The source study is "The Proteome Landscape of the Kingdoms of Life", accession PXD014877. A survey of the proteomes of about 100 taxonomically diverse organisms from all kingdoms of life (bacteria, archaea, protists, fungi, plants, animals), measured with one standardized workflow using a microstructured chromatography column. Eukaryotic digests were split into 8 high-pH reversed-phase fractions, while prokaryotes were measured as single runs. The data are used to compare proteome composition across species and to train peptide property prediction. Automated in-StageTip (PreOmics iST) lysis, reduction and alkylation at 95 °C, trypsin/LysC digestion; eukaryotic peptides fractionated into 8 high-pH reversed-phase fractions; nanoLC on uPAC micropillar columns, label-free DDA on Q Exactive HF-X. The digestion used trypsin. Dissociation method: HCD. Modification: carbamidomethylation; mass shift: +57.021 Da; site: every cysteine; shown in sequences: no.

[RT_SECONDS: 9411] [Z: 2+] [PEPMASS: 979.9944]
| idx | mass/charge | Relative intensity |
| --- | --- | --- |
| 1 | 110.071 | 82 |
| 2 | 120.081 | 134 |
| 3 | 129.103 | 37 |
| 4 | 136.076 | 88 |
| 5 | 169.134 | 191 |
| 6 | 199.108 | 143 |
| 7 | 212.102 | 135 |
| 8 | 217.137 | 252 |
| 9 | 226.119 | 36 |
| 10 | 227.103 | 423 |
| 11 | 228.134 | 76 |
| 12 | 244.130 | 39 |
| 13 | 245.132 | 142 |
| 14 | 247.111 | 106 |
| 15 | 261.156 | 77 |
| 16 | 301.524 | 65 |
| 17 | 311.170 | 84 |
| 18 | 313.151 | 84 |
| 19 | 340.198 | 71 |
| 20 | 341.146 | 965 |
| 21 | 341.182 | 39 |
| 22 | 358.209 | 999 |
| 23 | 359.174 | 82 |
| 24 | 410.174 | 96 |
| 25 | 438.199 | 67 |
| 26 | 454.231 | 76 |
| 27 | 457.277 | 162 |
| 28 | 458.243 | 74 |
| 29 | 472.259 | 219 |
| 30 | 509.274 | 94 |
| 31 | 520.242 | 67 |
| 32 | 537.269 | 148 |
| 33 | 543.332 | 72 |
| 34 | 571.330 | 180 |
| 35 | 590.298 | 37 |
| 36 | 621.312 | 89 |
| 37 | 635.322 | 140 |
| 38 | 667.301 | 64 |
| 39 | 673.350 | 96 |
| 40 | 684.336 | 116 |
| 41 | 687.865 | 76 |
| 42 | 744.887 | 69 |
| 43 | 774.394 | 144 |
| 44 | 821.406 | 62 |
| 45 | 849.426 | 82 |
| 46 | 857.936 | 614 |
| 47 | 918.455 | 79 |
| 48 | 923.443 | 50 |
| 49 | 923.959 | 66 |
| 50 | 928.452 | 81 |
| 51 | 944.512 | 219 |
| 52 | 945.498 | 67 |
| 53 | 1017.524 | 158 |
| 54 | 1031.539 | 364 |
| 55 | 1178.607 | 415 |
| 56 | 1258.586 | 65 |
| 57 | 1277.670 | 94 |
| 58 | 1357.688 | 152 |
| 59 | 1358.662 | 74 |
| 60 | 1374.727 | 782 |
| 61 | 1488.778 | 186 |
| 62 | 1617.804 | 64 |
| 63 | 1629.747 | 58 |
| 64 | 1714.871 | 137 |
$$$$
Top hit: LMPENPVFSGLTSEVPNK
ID confidence: secure, 99%
Modifications: none | Calculated mass: 1957.9819 Da | Precursor error: -3.9 ppm | Share of listed intensity explained: 75% | Bond coverage: 14 of 17 | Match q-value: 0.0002 | From protein: E3 ubiquitin-protein ligase listerin (LTN1, E1C231) | Residues: 1519-1536 | Species: Gallus gallus | Observed mass: 1957.974 Da | Residues whose order the peaks leave open: G10-L11, S13-E14, N17-K18
Fragment matches: 120.08 [immonium F] | 129.10 [y1-H2O] | 199.11 [int(PE-CO)] | 212.10 [int(NP)] | 217.14 [a2] | 227.10 [int(PE)] | 244.13 [y2-NH3] | 245.13 [b2] | 261.16 [y2] | 311.17 [int(NPV)] | 340.20 [y3-H2O] | 341.15 [int(PEN)] | 341.18 [y3-NH3] | 358.21 [y3] | 438.20 [int(PENP)] | 457.28 [y4] | 458.24 [int(NPVF)] | 537.27 [int(PENPV)] | 673.35 [y6] | 684.34 [int(PENPVF)] | 687.87 [y13++] | 744.89 [y14++] | 774.39 [y7] | 849.43 [y16-NH3++] | 857.94 [y16++] | 923.44 [y17++] | 928.45 [b8] | 944.51 [y9] | 1031.54 [y10] | 1178.61 [y11] | 1277.67 [y12] | 1357.69 [y13-NH3] | 1374.73 [y13] | 1488.78 [y14] | 1617.80 [y15] | 1714.87 [y16]